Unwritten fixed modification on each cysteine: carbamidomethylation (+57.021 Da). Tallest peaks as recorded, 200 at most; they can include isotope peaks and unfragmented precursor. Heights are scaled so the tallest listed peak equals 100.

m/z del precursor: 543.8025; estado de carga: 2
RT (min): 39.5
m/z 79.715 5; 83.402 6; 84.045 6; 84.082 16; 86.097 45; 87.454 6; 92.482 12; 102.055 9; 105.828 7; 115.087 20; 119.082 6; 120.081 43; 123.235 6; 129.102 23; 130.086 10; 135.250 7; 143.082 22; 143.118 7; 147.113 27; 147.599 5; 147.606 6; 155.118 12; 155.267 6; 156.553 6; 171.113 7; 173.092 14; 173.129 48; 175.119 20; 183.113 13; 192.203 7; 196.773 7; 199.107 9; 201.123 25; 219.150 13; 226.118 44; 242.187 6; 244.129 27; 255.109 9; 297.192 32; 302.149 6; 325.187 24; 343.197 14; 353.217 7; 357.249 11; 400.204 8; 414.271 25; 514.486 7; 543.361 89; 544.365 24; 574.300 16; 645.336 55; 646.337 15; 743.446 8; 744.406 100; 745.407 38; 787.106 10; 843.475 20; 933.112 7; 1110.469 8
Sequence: AATVVACGPLK
Est. probability: 99%
Theoretical neutral mass: 1085.5903 Da
Explained intensity: 61%
Backbone bonds with an ion: 8 of 10
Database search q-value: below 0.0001
Measured neutral mass: 1085.590 Da
Labelled peaks:
ion	m/z
K-NH3 immonium	84.082
L/I immonium	86.097
a2	115.087
y1-H2O	129.102
y1-NH3	130.086
b2	143.082
internal VA-CO	143.118
y1	147.113
internal VA	171.113
internal AT	173.092
internal TV-CO	173.129
internal TV-H2O	183.113
internal TV	201.123
b3-H2O	226.118
y2-H2O	242.187
b3	244.129
b4-H2O	325.187
b4	343.197
y3	357.249
y4	414.271
y5	574.300
y6	645.336
y6 M+1	646.337
y7	744.406
y7 M+1	745.407
y8	843.475

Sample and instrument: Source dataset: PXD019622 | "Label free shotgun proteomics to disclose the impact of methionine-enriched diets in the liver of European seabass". Species sampled: Dicentrarchus labrax. Experimental condition: material: liver; time: 85 days of feeding. Protein digestion was performed with trypsin. Spectrometer: Q Exactive.